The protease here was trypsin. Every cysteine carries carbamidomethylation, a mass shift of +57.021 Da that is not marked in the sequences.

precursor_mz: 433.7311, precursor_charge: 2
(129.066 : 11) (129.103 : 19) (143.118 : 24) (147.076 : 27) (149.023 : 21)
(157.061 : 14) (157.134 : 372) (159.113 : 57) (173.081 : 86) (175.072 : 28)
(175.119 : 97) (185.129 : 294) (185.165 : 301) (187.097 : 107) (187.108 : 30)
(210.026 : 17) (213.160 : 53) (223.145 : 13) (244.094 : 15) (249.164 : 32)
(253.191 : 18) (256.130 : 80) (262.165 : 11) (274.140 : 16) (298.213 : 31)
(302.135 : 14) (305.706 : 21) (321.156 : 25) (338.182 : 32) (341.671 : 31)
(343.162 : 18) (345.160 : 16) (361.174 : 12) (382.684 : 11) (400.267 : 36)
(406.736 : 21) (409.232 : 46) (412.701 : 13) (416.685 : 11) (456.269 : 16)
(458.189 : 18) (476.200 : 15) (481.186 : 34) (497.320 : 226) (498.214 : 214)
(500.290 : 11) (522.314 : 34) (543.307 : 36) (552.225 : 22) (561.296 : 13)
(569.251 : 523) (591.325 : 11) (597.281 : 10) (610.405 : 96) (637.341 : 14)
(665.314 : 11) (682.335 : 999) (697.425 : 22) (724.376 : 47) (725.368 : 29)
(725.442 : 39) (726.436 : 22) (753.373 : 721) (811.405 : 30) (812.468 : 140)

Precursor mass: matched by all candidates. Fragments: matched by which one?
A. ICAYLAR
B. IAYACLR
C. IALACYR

Option C: IALACYR. Compare the matched b and y ions: 3 for A, 5 for B and 9 for C.

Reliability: confident
Peak identities:
157.13	a(2)
175.12	y(1)
185.13	b(2)
298.21	b(3)
321.16	y(2)-NH3
338.18	y(2)
341.67	y(5)²⁺
345.16	int. LAC
481.19	y(3)-NH3
498.21	y(3)
552.23	y(4)-NH3
569.25	y(4)
665.31	y(5)-NH3
682.34	y(5)
753.37	y(6)